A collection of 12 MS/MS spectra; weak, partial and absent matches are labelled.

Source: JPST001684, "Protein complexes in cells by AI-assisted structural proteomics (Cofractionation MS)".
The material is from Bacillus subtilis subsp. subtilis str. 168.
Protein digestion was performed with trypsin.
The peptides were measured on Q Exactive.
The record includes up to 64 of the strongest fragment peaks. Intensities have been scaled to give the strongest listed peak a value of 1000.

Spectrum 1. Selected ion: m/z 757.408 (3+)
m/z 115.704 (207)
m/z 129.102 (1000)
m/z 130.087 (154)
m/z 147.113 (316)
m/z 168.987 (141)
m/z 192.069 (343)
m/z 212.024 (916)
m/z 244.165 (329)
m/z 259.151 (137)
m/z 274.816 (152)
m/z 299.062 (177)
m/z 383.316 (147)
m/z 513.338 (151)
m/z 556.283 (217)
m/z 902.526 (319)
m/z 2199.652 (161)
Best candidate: RAEAQINENDKVSTIVNQIK
Confidence: tentative, 60%
Runners-up: another sequence or form [tentative, 40%]
Peak labels:
mz,ion
129.10,y1-18
130.09,y1-17
147.11,y1
556.28,b5
902.53,y8

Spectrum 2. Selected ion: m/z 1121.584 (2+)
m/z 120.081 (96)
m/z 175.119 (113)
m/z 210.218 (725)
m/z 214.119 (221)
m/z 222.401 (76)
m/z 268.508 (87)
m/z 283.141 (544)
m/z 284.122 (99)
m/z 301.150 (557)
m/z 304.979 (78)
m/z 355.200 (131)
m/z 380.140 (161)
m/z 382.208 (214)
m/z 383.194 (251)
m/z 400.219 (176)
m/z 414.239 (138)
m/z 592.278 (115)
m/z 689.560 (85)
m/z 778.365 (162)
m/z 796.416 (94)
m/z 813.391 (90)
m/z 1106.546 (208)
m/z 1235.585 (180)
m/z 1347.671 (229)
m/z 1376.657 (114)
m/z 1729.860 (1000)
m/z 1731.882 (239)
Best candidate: VNSVLPDAVLQGSAIWGSSWR
Confidence: firm, 99%
Runners-up: none
Mods: none
Theoretical neutral mass: 2241.1542 Da
Peak labels:
mz,ion
175.12,y1
214.12,b2
283.14,b3-18
284.12,b3-17
301.15,b3
382.21,b4-18
383.19,b4-17
400.22,b4
592.28,y5
778.37,y6
796.42,b8
1106.55,y10
1347.67,y12
1729.86,y16

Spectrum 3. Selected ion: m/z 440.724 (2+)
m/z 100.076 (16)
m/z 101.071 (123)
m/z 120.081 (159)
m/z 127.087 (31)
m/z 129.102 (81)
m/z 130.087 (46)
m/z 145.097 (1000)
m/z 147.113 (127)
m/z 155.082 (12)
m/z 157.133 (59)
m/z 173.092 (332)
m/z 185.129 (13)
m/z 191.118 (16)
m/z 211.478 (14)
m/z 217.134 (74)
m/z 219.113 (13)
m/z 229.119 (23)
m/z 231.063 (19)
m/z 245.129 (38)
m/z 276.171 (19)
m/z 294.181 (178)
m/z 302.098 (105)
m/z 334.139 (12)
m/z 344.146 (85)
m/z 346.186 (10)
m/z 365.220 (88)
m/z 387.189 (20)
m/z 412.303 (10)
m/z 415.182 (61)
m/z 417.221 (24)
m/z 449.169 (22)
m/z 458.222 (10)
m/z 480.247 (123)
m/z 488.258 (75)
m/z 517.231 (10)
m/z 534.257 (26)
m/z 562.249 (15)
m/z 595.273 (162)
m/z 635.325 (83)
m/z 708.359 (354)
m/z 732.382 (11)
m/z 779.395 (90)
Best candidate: TALDDAFK
Confidence: firm, 99%
Runners-up: none
Mods: none
Theoretical neutral mass: 879.4338 Da
Peak labels:
mz,ion
120.08,immonium F
129.10,y1-18
130.09,y1-17
145.10,a2
147.11,y1
155.08,b2-18
157.13,int(AL-28)
173.09,b2
185.13,int(AL)
191.12,int(AF-28)
219.11,int(AF)
229.12,int(LD)
231.06,int(DD)
276.17,y2-18
294.18,y2
302.10,int(DDA)
334.14,int(DAF)
344.15,int(LDD)
365.22,y3
415.18,int(ALDD)
449.17,int(DDAF)
480.25,y4
595.27,y5
708.36,y6
779.40,y7

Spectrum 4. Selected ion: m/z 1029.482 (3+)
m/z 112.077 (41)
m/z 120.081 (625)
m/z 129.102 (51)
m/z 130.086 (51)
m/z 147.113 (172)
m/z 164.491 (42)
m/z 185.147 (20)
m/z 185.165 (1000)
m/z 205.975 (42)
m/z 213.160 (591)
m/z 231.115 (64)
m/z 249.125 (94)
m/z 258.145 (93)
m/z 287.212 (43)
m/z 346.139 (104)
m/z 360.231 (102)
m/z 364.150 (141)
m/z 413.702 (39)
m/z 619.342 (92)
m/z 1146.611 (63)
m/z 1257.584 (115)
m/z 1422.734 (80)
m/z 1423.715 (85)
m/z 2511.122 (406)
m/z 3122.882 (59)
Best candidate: LVFTDPFFDHDTNDFEEELRPFVEK
Confidence: good, 90%
Runners-up: none
Mods: none
Theoretical neutral mass: 3085.4345 Da
Peak labels:
mz,ion
120.08,immonium F
129.10,y1-18
130.09,y1-17
147.11,y1
185.17,a2
213.16,b2
249.13,int(FT)
258.15,y2-18
346.14,int(FTD-18)
360.23,b3
364.15,int(FTD)
619.34,y5
1146.61,y9
1422.73,y11
2511.12,y20

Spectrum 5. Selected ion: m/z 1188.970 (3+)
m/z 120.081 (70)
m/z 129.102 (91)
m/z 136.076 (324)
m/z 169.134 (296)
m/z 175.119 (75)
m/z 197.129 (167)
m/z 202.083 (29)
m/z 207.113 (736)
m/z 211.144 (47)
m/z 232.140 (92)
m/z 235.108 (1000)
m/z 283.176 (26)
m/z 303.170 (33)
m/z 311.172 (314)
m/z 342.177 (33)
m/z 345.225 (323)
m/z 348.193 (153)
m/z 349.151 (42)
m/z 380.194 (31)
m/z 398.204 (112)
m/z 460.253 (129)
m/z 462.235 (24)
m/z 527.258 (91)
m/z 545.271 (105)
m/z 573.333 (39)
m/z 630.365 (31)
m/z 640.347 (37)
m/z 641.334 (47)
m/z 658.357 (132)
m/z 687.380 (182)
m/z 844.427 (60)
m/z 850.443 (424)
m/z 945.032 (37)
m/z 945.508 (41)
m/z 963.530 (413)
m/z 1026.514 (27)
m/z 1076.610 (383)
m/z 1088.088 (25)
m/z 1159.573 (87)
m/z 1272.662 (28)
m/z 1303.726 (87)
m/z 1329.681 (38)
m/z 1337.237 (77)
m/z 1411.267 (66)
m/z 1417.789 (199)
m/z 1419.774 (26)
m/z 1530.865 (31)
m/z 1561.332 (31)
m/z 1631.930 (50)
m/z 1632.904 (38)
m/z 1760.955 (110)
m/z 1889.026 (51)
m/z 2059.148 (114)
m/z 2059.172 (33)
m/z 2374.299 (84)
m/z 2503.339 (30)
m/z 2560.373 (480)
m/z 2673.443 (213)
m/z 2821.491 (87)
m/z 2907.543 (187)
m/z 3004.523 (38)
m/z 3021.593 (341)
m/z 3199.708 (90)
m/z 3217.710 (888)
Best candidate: AYLPVNSFLGETVDGIKETINNLLLYNIDLGR
Confidence: firm, 99%
Runners-up: none
Mods: none
Theoretical neutral mass: 3563.8875 Da
Peak labels:
mz,ion
120.08,immonium F
136.08,immonium Y
169.13,int(PV-28)
175.12,y1
197.13,int(PV)
202.08,int(NS)
207.11,a2
211.14,int(LP)
232.14,y2
235.11,b2
311.17,int(PVN)
342.18,int(INN)
345.23,y3
348.19,b3
349.15,int(NSF)
398.20,int(PVNS)
460.25,y4
462.24,int(NSFL)
545.27,int(PVNSF)
573.33,y5
630.37,a6
640.35,b6-18
641.33,b6-17
658.36,b6
687.38,y6
850.44,y7
945.03,y16^2
945.51,y8-18
963.53,y8
1076.61,y9
1337.24,y24^2
1417.79,y12
1530.87,y13
1760.96,y15
2059.15,y18
2374.30,y21
2503.34,y22
2560.37,y23
2673.44,y24
2907.54,y26
3021.59,y27
3199.71,y29-18
3217.71,y29

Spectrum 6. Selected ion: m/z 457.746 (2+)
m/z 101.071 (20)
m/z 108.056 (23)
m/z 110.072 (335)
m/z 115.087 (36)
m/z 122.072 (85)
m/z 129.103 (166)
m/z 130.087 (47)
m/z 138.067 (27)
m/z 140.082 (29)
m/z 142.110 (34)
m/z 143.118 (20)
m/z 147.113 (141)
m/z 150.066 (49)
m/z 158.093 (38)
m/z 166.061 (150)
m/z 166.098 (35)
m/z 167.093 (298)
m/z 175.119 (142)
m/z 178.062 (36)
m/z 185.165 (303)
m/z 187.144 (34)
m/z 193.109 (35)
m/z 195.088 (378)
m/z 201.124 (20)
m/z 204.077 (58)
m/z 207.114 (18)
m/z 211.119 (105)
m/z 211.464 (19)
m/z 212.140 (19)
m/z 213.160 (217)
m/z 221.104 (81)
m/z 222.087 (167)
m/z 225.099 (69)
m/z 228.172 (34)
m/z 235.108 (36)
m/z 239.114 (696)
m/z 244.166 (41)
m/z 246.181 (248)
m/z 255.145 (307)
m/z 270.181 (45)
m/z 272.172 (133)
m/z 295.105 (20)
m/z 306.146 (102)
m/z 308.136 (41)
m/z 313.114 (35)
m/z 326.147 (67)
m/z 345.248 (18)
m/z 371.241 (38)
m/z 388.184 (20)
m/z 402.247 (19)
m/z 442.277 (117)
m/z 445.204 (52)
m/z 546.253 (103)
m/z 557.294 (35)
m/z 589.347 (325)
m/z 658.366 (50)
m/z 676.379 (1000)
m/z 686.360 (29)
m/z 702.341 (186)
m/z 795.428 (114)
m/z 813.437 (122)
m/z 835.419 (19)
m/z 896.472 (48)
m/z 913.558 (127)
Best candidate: THSFAVPR
Confidence: firm, 99%
Runners-up: none
Mods: none
Theoretical neutral mass: 913.4770 Da
Peak labels:
mz,ion
110.07,immonium H
158.09,y1-17
175.12,y1
207.11,int(SF-28)
211.12,a2
221.10,b2-18
225.10,int(HS)
235.11,int(SF)
239.11,b2
255.15,y2-17
272.17,y2
306.15,int(SFA)
308.14,b3-18
326.15,b3
371.24,y3
442.28,y4
589.35,y5
658.37,y6-18
676.38,y6
795.43,y7-18
813.44,y7

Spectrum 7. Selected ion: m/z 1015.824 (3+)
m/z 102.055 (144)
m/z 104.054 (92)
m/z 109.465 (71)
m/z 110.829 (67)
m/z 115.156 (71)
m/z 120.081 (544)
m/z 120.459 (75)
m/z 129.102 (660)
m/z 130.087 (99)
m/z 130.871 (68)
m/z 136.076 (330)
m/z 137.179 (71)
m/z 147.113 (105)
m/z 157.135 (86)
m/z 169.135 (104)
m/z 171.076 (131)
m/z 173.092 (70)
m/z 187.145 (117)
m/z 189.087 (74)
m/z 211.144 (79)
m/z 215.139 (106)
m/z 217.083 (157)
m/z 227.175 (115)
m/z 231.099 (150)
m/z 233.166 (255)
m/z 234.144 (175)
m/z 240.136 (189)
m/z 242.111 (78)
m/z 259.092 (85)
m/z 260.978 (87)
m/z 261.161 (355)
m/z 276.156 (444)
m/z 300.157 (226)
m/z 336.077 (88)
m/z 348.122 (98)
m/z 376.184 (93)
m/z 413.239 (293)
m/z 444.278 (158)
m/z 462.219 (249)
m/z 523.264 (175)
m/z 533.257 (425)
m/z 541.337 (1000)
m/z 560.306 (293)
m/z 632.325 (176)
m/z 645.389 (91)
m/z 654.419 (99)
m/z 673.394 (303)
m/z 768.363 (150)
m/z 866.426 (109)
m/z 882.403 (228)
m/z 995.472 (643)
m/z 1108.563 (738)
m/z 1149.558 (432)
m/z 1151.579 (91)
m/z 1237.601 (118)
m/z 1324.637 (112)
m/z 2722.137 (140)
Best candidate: LFLDALPTTSVSEMTDSELEAYVAGEKE
Confidence: good, 90%
Runners-up: none
Mods: none
Theoretical neutral mass: 3044.4424 Da
Peak labels:
mz,ion
102.06,immonium E
104.05,immonium M
120.08,immonium F
136.08,immonium Y
171.08,int(TS-18)
189.09,int(TS)
211.14,int(LP)
217.08,int(SE)
233.17,a2
261.16,b2
276.16,y2
300.16,int(LDA)
348.12,int(SEM)
413.24,int(LDAL)
462.22,y4
533.26,y5
560.31,b5
632.33,y6
673.39,b6
866.43,y8
995.47,y9
1108.56,y10
1237.60,y11
1324.64,y12

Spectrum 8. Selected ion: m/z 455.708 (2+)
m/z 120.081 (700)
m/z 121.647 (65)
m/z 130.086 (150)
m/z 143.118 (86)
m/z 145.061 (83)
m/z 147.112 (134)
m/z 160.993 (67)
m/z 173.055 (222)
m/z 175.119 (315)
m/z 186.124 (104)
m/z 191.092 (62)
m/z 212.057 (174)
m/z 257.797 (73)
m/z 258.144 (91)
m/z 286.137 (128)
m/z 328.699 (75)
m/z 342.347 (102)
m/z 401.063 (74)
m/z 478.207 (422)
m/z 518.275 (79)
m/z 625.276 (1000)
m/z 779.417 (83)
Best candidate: DGLFC[+71.0371]ER
Confidence: good, 90%
Runners-up: none
Peak labels:
mz,ion
120.08,immonium F
145.06,a2
173.06,b2
175.12,y1
258.14,a3
286.14,b3
478.21,y3
625.28,y4

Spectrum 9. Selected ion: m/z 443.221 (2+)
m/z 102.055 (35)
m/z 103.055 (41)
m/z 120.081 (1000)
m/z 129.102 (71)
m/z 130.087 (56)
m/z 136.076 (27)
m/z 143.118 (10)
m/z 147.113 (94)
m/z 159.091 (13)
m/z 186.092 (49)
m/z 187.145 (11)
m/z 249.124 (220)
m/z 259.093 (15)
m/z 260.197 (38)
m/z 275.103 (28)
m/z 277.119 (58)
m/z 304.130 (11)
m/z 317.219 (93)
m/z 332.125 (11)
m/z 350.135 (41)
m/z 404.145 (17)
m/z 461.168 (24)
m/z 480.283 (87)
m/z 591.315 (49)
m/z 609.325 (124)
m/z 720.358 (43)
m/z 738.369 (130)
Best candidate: FEEYGLK
Confidence: firm, 99%
Runners-up: none
Mods: none
Theoretical neutral mass: 884.4280 Da
Peak labels:
mz,ion
102.06,immonium E
120.08,immonium F
129.10,y1-18
130.09,y1-17
136.08,immonium Y
147.11,y1
249.12,a2
259.09,int(EE)
260.20,y2
277.12,b2
317.22,y3
332.13,int(EYG-18)
350.14,int(EYG)
480.28,y4
591.32,y5-18
609.33,y5
720.36,y6-18
738.37,y6

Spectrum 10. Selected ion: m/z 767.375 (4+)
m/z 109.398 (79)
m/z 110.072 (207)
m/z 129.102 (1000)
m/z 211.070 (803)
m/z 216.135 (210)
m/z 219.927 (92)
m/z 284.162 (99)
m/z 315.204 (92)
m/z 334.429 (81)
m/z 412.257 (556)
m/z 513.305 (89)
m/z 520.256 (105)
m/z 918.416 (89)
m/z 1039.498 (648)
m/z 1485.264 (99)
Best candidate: IENM(+15.99)REQHTSIISQESKPADNETPPAK
Confidence: tentative, 60%
Runners-up: another sequence or form [tentative, 40%]
Peak labels:
mz,ion
110.07,immonium H
129.10,y1-18
315.20,y3
412.26,y4
513.31,y5
520.26,y10^2
1039.50,y10

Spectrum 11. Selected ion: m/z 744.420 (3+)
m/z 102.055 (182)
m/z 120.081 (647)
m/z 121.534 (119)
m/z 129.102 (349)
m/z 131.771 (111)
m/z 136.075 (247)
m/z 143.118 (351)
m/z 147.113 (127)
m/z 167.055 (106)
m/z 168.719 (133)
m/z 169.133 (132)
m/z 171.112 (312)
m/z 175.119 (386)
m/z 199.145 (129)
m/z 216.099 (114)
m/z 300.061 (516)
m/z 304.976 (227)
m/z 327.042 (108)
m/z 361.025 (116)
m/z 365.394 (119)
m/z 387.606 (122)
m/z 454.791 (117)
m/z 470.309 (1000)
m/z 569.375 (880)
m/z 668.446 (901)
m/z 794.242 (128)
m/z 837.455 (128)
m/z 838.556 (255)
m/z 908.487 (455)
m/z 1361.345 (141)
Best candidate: KFYDIGIAVAADEGLVVPVVR
Confidence: good, 90%
Runners-up: none
Mods: none
Theoretical neutral mass: 2230.2362 Da
Peak labels:
mz,ion
102.06,immonium E
120.08,immonium F
136.08,immonium Y
143.12,int(IG-28)
171.11,int(IG)
175.12,y1
199.15,int(VV)
470.31,y4
569.38,y5
668.45,y6
837.46,b7
838.56,y8
908.49,b8

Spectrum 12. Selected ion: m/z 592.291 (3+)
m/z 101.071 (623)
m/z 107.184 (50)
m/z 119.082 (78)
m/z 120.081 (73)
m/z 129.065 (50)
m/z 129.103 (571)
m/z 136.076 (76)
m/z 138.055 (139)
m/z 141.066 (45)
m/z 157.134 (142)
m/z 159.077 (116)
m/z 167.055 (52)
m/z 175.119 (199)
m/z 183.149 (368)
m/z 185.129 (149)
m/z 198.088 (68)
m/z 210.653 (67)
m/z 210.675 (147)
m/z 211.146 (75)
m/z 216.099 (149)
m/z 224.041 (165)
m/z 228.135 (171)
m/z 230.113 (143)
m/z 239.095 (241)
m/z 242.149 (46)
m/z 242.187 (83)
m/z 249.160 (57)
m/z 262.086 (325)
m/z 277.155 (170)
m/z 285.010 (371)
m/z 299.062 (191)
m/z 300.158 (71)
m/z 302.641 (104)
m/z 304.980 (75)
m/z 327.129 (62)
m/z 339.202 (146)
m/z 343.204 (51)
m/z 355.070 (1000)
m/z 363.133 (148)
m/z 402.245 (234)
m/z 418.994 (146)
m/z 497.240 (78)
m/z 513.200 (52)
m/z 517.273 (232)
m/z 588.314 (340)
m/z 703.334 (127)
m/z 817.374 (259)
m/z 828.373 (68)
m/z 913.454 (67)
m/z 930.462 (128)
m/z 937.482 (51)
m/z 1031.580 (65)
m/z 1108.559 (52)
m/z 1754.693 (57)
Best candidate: LASNTETQLNDADINR
Confidence: firm, 99%
Runners-up: none
Mods: none
Theoretical neutral mass: 1773.8493 Da
Peak labels:
mz,ion
101.07,immonium Q
157.13,a2
175.12,y1
185.13,b2
300.16,int(ADI)
402.25,y3
517.27,y4
588.31,y5
703.33,y6
817.37,y7
828.37,b8-17
930.46,y8